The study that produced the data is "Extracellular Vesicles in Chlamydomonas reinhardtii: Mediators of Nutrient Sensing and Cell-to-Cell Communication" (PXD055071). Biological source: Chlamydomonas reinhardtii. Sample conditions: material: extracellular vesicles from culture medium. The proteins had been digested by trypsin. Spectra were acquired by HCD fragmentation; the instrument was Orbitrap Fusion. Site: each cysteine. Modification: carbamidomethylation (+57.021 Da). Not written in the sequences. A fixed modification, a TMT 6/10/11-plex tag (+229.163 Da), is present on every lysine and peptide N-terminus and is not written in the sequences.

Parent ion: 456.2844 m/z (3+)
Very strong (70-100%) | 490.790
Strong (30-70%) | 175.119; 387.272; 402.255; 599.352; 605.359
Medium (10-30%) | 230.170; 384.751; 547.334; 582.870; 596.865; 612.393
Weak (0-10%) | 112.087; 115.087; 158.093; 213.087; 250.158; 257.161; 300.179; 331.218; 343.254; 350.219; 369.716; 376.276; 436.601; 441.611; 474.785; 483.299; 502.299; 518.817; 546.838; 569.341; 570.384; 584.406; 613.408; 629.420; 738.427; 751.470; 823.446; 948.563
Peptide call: TAPIRPDIVR
Estimated probability: 99%
Modifications: only the fixed ones; Calculated mass: 1365.8295 Da; Error: +1.3 ppm; Intensity explained: 77%; Bond coverage: 8 of 9; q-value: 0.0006; Protein's organism: Chlamydomonas reinhardtii; Specificity: one end was not made by the enzyme; Residues the ladder does not order: P3-I4
Assignments: y1 (175.119), y3 (387.272), y4 (502.299), y5 (599.352), y5 2+ (300.179), y8 2+ (483.299), y9 2+ (518.817), b1 (331.218), b2 (402.255), b4 (612.393), b5 2+ (384.751), b7 2+ (490.790), b8 2+ (547.334), b9 2+ (596.865), y1-NH3 (158.093), y2-NH3 (257.161), y6-NH3 (738.427), y6-NH3 2+ (369.716), y8-NH3 (948.563), y8-NH3 2+ (474.785), b5-NH3 (751.470), int(PD) (213.087), immonium R-NH3 (112.087), cleaved tag (230.170)